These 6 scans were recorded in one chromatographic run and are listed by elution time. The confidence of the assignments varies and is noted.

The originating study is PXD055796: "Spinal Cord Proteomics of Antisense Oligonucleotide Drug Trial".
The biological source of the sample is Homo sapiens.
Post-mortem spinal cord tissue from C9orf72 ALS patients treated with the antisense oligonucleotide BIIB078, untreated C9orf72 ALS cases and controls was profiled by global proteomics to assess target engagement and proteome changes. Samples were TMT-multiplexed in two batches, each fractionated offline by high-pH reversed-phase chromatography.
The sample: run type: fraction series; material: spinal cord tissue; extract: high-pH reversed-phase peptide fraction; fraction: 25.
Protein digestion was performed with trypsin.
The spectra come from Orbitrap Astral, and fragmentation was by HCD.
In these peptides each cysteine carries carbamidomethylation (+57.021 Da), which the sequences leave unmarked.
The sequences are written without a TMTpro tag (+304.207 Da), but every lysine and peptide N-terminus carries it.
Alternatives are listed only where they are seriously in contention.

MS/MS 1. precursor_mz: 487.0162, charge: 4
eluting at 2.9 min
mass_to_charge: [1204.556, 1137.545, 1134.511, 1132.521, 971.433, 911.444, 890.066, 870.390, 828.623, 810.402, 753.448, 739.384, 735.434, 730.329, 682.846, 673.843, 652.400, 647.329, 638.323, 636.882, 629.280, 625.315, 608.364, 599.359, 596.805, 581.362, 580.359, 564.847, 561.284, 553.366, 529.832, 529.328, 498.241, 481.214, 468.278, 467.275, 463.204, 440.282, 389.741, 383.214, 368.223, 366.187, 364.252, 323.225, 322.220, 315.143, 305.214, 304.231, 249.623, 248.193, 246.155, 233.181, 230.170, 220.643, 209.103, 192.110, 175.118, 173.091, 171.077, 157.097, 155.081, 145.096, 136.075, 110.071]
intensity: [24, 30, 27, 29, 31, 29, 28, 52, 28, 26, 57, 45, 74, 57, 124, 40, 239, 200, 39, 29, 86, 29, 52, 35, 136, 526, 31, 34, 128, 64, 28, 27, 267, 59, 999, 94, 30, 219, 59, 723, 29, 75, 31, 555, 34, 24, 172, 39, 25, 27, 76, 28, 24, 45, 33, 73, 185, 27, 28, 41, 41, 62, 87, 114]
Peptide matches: no reliable match

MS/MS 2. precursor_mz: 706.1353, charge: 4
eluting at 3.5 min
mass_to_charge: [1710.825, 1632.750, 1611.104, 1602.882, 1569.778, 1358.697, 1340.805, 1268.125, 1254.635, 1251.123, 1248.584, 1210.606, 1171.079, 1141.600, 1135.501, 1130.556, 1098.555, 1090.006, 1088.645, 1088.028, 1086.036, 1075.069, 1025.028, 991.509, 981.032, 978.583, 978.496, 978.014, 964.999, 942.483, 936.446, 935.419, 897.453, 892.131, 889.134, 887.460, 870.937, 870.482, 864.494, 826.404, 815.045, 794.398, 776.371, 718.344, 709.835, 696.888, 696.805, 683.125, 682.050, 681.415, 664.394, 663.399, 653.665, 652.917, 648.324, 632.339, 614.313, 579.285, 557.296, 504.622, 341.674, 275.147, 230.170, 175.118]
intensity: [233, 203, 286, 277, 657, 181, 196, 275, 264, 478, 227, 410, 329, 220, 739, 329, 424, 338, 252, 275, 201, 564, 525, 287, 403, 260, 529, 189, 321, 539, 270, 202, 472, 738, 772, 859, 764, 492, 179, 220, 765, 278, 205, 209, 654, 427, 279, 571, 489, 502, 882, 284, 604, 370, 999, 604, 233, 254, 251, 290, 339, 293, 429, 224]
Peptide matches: unidentified

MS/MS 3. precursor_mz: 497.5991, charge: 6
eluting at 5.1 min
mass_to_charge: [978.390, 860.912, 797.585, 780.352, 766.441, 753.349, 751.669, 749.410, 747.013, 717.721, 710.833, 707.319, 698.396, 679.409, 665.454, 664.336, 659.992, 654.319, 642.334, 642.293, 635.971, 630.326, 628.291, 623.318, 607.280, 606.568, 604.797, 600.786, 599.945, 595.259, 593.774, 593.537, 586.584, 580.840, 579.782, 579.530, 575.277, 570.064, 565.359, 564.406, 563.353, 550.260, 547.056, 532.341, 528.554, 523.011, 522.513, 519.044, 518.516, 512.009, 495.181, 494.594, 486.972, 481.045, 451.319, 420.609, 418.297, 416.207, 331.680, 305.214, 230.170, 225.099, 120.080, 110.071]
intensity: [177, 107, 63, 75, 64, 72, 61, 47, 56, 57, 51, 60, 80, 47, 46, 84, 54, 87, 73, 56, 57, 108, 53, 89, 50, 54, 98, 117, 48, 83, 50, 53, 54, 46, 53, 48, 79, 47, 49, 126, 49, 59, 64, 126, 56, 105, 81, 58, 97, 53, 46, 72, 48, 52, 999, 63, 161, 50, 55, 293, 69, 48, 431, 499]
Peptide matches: no confident match

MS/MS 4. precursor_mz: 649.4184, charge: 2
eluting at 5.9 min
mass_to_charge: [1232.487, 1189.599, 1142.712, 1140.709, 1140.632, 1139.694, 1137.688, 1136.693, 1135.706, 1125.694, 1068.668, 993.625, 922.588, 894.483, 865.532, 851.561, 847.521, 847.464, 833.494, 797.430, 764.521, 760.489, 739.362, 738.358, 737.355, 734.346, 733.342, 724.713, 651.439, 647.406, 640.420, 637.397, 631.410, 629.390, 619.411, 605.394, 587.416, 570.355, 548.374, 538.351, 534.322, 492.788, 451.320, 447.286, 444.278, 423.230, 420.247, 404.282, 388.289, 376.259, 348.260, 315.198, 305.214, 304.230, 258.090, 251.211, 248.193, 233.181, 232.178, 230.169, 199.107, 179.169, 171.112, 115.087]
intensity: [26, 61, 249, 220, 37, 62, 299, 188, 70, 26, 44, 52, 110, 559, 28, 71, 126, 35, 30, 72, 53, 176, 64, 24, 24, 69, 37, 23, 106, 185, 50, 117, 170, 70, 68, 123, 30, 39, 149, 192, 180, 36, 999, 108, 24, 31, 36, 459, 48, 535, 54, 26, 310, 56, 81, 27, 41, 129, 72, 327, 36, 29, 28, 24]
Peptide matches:
1) AASLLSK, probability 0.95
Ions assigned:
intact tag: 305.214
a1: 348.260
b2: 447.286
y1: 451.320
b3: 534.322
y2: 538.351
a4: 619.411
b4-H2O: 629.390
p-H2O 2+: 640.420
b4: 647.406
y3: 651.439
b5: 760.489
y4: 764.521
b6: 847.521
y5: 851.561
y6: 922.588

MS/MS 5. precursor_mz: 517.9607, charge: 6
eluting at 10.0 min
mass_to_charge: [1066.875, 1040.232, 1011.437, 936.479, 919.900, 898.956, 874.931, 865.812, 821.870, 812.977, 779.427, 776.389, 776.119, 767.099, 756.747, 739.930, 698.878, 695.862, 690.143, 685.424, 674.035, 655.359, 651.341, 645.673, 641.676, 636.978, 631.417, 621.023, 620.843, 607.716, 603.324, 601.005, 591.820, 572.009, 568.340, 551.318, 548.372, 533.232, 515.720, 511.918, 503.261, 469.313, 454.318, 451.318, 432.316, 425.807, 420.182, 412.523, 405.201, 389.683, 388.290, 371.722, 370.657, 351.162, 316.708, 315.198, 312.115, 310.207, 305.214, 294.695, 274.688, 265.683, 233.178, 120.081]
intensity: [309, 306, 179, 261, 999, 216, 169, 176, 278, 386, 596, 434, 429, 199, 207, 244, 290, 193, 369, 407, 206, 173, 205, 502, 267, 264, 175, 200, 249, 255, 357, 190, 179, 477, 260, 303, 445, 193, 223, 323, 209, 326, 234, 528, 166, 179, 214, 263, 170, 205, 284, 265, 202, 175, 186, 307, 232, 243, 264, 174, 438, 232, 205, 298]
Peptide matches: unidentified

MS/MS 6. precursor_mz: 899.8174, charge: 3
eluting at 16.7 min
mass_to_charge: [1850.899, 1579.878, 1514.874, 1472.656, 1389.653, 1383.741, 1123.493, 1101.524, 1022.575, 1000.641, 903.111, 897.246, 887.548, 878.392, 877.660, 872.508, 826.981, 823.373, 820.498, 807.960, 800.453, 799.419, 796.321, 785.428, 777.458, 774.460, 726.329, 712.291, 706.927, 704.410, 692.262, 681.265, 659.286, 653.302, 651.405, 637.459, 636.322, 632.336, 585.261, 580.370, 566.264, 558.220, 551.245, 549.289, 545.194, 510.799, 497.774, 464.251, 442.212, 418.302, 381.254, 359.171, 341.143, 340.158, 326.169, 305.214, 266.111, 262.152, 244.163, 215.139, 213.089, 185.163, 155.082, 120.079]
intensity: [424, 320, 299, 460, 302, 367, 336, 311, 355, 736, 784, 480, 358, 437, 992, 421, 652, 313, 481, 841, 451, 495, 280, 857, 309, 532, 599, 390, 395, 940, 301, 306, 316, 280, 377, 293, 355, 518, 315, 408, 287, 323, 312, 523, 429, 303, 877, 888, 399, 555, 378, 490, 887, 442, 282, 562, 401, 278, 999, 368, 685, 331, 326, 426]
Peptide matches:
1) LDQILLNGNNITMLVPGGEGPEV, probability 0.55
Ions assigned:
intact tag: 305.214
y3-H2O: 326.169
b1: 418.302
b4: 774.460
b5: 887.548
b6: 1000.641